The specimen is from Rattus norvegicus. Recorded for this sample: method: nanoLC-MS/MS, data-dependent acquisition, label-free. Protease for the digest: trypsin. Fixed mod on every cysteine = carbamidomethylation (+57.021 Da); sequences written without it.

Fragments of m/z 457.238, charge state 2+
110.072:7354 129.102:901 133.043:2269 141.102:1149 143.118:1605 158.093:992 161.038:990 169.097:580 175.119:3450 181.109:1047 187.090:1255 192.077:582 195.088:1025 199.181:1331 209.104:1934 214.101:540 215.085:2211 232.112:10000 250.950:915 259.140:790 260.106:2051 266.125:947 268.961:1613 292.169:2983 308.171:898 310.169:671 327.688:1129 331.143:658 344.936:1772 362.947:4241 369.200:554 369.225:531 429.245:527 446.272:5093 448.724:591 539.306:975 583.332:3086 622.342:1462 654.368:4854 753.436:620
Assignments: a2 (232.11) | immonium H (110.07) | y4 (446.27) | y6 (654.37) | y1 (175.12) | y5 (583.33) | y5^2 (292.17) | a1 (133.04) | b2 (260.11) | internal AH (209.10) | y6^2 (327.69) | internal AH-CO (181.11) | internal HG (195.09) | y1-NH3 (158.09) | internal AHG (266.13) | internal VAH (308.17) | y2-NH3 (259.14) | b3 (331.14) | y7 (753.44) | parent-NH3^2 (448.72) | y4-NH3 (429.25)
Candidate: CVAHGITR
Confidence in the match: near certain
Not ruled out: none found
Modified residues: only the fixed ones
Chemical formula: C37H64N14O11S
Calculated mass: 912.4600 Da
Explained intensity: 69%
Observed mass: 912.461 Da
Termini: one end was not made by the enzyme
Order taken from the database: G5-T7